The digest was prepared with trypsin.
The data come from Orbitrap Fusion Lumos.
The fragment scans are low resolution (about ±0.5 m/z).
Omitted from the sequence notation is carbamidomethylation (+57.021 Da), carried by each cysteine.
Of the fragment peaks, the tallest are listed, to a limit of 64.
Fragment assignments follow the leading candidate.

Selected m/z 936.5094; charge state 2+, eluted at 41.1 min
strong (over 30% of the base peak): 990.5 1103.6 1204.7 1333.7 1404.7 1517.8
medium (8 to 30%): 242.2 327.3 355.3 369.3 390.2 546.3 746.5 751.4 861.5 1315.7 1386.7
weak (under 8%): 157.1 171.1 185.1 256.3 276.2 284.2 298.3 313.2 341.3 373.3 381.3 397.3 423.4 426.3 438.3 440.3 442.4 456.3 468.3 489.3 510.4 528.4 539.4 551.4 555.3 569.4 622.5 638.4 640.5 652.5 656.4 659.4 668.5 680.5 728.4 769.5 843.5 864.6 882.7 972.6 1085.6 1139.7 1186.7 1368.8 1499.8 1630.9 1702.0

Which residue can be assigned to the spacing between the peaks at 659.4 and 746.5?
With a residue mass of 87.0, serine (S) matches the gap of 87.1.

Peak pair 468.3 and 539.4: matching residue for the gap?
Difference 71.1, in line with alanine (A) (residue mass 71.0).

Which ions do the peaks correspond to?
y13 at 1404.7, y14 at 1517.8, y12 at 1333.7, y11 at 1204.7, y9 at 990.5, y10 at 1103.6, y7 at 746.5, y8 at 861.5, b3 at 242.2, b4 at 355.3, a4 at 327.3, y5 at 546.3, y13-H2O at 1386.7, y12-H2O at 1315.7, b8-H2O at 751.4, y3 at 390.2, y14-H2O at 1499.8, y6 at 659.4, b5 at 468.3, a5 at 440.3, y9-H2O at 972.6, y15 at 1630.9, y11-H2O at 1186.7, b6 at 539.4, b2 at 171.1, y4 at 489.3, y16 at 1702.0, b7 at 668.5, b8 at 769.5, b9 at 882.7, y8-H2O at 843.5, b9-H2O at 864.6, y3-NH3 at 373.3, y7-H2O at 728.4, y2 at 276.2, a7 at 640.5, y10-H2O at 1085.6

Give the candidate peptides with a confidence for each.
VAAIIAETIEDSLGVNTR (very strong, 99%)

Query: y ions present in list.
y2, y3, y4, y5, y6, y7, y8, y9, y10, y11, y12, y13, y14, y15 and y16.

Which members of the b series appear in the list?
b2, b3, b4, b5, b6, b7, b8 and b9.

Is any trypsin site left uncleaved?
The peptide contains none.

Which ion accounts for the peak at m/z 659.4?
The annotation at m/z 659.4 is y6, which stands for the last 6 residues (LGVNTR), charge 1+.